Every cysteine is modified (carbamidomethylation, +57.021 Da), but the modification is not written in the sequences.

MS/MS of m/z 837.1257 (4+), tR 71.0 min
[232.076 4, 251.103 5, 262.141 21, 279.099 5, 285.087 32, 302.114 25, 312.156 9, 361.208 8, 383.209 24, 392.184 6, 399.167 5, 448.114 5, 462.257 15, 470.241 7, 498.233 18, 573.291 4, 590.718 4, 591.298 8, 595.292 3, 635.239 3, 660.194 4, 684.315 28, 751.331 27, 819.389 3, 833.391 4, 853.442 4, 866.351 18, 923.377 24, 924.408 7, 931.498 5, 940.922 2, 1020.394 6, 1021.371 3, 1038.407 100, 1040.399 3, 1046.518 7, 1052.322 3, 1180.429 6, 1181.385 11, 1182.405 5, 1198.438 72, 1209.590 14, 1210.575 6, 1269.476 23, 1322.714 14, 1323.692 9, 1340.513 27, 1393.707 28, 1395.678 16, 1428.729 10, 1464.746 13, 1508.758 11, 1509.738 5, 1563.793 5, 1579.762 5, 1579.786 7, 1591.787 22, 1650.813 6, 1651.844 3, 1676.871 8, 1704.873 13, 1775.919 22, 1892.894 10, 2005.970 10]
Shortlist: {"WDPVWPDSHKGPVIDYLAACN(deam)GDCETVDK": "99%"}
Modified residues: deamidation on N21; Bond coverage: 16 of 28; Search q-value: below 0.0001; From protein: lytic cellulose monooxygenase (C4-dehydrogenating) (SMACR_05160, A0A8S8ZQW6); Neutral mass: 3344.474 Da; Residues whose order the peaks leave open: W1-D2, P6-Y16, D28-K29
Marked peaks: 262.141 y2; 361.208 y3; 462.257 y4; 591.298 y5; 751.331 y6; 866.351 y7; 923.377 y8; 1038.407 y9; 1198.438 y10; 1269.476 y11; 635.239 y11²⁺; 1340.513 y12; 302.114 b2; 399.167 b3; 498.233 b4; 684.315 b5; 1892.894 b16; 2005.970 b17; 573.291 y5-H2O; 1020.394 y9-H2O; 1021.371 y9-NH3; 1180.429 y10-H2O; 590.718 y10-H2O²⁺; 470.241 a4; 232.076 int AC; 251.103 int DY-CO; 279.099 int DY; 312.156 int DPV; 383.209 int PVW; 392.184 int IDY; 448.114 int CN(deam)GD; 595.292 int PVWPD

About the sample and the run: Sample: Sordaria macrospora. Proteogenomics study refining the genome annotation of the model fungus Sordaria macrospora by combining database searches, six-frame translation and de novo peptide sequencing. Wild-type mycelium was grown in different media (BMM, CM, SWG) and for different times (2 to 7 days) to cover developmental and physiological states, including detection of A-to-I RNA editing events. Protein cleavage by trypsin.